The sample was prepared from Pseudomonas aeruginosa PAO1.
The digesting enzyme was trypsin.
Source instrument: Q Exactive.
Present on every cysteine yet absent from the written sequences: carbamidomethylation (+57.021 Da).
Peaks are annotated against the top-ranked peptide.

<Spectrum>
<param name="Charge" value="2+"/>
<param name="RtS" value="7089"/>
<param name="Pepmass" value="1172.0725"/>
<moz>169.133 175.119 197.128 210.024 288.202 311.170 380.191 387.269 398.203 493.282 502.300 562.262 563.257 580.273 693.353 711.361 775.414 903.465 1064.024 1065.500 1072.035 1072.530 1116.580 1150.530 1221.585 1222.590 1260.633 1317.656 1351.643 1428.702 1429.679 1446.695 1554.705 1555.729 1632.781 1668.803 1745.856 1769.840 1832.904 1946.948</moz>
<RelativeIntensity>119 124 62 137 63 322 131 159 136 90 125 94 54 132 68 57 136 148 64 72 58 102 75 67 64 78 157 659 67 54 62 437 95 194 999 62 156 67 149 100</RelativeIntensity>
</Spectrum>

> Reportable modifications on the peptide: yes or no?
No reportable modification.

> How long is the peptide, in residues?
It has 21 residues.

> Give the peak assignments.
1632.78 y14; 1317.66 y12; 1446.70 y13; 311.17 internal PVN; 387.27 y3; 1260.63 y11; 1745.86 y15; 1832.90 y16; 903.47 y7; 775.41 y6; 398.20 internal PVNS; 580.27 b6-H2O; 502.30 y4; 175.12 y1; 169.13 internal PV-CO; 1072.53 y19++ isotope; 1946.95 y17; 1116.58 y9; 1065.50 b10-H2O; 693.35 b7-H2O; 288.20 y2; 197.13 internal PV; 1429.68 y13-NH3; 1072.04 y19++; 711.36 b7; 1428.70 y13-H2O

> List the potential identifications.
- EAPVNSIWEGSGNVQCLDVLR - secure, 99%

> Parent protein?
Probable acyl-CoA dehydrogenase (PA3972, Q9HX44), residues 422 to 442.